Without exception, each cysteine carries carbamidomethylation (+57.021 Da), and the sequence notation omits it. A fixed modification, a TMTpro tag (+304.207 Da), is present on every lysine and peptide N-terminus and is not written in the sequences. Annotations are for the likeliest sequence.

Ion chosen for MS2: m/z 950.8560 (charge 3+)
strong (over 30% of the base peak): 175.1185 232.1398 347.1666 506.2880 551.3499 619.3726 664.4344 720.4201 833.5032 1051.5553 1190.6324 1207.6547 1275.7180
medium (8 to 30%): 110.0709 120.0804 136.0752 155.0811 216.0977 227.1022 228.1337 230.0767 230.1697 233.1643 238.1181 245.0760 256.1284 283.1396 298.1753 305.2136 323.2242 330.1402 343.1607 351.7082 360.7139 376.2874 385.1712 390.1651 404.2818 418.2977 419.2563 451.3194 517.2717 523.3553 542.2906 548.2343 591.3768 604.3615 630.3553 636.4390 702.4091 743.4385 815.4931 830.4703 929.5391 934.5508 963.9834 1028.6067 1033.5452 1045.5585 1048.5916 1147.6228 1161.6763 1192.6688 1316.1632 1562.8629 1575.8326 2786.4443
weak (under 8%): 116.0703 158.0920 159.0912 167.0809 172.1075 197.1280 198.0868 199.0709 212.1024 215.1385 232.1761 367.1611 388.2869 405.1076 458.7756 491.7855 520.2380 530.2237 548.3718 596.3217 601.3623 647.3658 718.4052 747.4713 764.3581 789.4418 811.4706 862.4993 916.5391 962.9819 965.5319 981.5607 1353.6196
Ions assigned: 136.0752 (imm(Y)) | 155.0811 (int(PG)) | 158.0920 (y1-NH3) | 175.1185 (y1) | 197.1280 (int(IT-H2O)) | 198.0868 (int(TN-H2O)) | 212.1024 (int(NP)) | 215.1385 (int(IT)) | 216.0977 (int(TN)) | 228.1337 (int(NL)) | 232.1398 (y2) | 238.1181 (int(PGT-H2O)) | 256.1284 (int(PGT)) | 305.2136 (intact tag) | 330.1402 (y3-NH3) | 343.1607 (int(AVN(+0.98)G)) | 347.1666 (y3) | 385.1712 (int(PGTE)) | 419.2563 (b1) | 506.2880 (b2) | 517.2717 (y5) | 548.2343 (int(PGTEY)) | 591.3768 (a3) | 601.3623 (b3-H2O) | 619.3726 (b3) | 630.3553 (y6) | 702.4091 (b4-H2O) | 720.4201 (b4) | 743.4385 (y7) | 815.4931 (b5-H2O) | 830.4703 (y8) | 833.5032 (b5) | 916.5391 (b6-H2O) | 929.5391 (y9) | 934.5508 (b6) | 1028.6067 (y10) | 1048.5916 (b7) | 1161.6763 (b8) | 1207.6547 (y23-H2O(2+)) | 1275.7180 (b9) | 1575.8326 (y15)
Proposed peptides:
1. NSITLTNLNPGTEYVVSIIAVN(+0.98)GR (prob. 0.98)
Elemental formula: C119[13C]7H209N31[15N]2O41
Monoisotopic mass: 2849.5459 Da
Error: +0.1 ppm
Matched intensity: 54%
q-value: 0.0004
Protein's organism: Mus musculus

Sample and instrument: Organism of origin: Mus musculus. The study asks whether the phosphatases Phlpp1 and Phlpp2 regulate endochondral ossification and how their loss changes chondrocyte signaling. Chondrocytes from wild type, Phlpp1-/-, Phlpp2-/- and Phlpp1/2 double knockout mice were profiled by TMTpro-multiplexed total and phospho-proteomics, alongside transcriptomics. Experimental condition: material: chondrocytes; extract: total protein (unenriched); fraction: 10. Digest: trypsin. Spectra from Orbitrap Fusion Lumos.